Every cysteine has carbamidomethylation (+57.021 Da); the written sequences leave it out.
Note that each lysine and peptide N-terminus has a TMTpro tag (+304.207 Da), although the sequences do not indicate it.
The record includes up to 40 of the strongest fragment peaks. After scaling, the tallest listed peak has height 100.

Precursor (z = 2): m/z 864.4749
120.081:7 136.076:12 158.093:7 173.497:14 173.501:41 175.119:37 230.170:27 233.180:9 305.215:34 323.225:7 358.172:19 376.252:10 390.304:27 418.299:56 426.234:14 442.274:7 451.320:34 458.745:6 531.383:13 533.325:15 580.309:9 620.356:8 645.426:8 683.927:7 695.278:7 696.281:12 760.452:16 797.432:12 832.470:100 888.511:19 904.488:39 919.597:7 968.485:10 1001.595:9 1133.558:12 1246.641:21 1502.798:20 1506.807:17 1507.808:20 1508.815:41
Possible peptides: {"ILNDQLM[Oxidation]YLER": "90%"}
Mods: oxidation on M7
Precursor error: +6.0 ppm
Intensity explained: 54%
Bonds covered: 8 of 10
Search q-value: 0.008
Protein's organism: Rattus norvegicus
Stretches of unproven order: Y8-E10
Fragment assignments: 136.076 imm Y; 158.093 y1-NH3; 175.119 y1; 305.215 whole tag; 390.304 a1; 418.299 b1; 531.383 b2; 580.309 y4; 645.426 b3; 760.452 b4; 832.470 precursor-CH4SO++; 888.511 b5; 904.488 y7-CH4SO; 968.485 y7; 1001.595 b6; 1133.558 y9-CH4SO; 1246.641 y10-CH4SO

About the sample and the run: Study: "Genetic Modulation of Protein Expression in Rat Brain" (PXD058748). Sample source (organism): Rattus norvegicus. Recorded for this sample: material: whole brain. Protease: trypsin. Instrument and fragmentation method: Orbitrap Fusion, HCD.